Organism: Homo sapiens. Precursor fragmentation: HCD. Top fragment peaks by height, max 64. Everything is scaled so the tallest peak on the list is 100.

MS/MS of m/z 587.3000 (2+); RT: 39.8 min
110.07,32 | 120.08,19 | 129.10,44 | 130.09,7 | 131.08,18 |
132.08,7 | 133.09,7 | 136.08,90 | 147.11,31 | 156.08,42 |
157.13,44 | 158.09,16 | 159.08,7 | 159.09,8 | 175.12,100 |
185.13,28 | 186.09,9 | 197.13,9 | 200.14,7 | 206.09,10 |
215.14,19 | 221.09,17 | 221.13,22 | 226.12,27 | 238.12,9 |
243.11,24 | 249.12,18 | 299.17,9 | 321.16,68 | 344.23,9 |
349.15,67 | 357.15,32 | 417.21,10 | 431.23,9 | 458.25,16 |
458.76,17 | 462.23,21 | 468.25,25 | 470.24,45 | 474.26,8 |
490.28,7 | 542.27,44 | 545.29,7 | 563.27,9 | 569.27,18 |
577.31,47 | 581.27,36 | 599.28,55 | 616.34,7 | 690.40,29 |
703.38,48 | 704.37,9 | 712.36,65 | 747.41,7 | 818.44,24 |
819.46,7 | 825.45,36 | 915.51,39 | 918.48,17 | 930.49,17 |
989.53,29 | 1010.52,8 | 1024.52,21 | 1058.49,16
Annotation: [(110.07, "H immonium"), (136.08, "Y immonium"), (156.08, "y1"), (158.09, "int. GQ-CO"), (186.09, "int. GQ"), (221.09, "b2"), (243.11, "y2"), (299.17, "int. GQL"), (321.16, "a3"), (349.15, "b3"), (357.15, "y3"), (462.23, "b4"), (468.25, "y8-H2O++"), (470.24, "y4"), (581.27, "y5-H2O"), (599.28, "y5"), (704.37, "b6"), (712.36, "y6"), (825.45, "y7"), (1010.52, "y9")]
Top candidate: YGQLIEINSH [0.99]
Calculated mass: 1172.5826 Da
From protein: Pachytene checkpoint protein 2 homolog (TRIP13, Q15645)
Precursor neutral mass: 1172.585 Da